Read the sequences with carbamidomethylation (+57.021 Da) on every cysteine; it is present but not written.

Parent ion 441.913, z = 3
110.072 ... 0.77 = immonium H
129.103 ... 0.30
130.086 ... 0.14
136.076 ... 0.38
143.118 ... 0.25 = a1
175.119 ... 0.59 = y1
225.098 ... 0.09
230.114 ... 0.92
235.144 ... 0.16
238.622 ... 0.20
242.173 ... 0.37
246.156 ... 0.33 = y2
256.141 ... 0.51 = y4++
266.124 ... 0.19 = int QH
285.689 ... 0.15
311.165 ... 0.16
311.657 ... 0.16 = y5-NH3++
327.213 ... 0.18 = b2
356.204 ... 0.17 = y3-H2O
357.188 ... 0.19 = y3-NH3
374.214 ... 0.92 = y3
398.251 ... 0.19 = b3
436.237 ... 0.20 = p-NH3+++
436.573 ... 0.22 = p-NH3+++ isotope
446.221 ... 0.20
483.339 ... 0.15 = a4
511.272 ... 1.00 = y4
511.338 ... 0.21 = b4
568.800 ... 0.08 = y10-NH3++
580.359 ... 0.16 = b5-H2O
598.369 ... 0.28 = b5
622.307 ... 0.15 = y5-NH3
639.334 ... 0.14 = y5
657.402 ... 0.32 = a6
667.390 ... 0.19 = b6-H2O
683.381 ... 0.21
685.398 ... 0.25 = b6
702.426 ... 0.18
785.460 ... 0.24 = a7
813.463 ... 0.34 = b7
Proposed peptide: (ac)-KRALSSQHQAR
ID confidence: 0.98
Chemical formula: C54H94N22O17
Calculated monoisotopic mass: 1322.7167 Da
Matched intensity: 71%
Cleavages seen: 9 of 10
Protein: Endoplasmic reticulum chaperone BiP (HSPA5, P11021)
Position in protein: 296-306
Taxon: Homo sapiens

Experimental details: The material is from Homo sapiens. Fragmentation mode: HCD.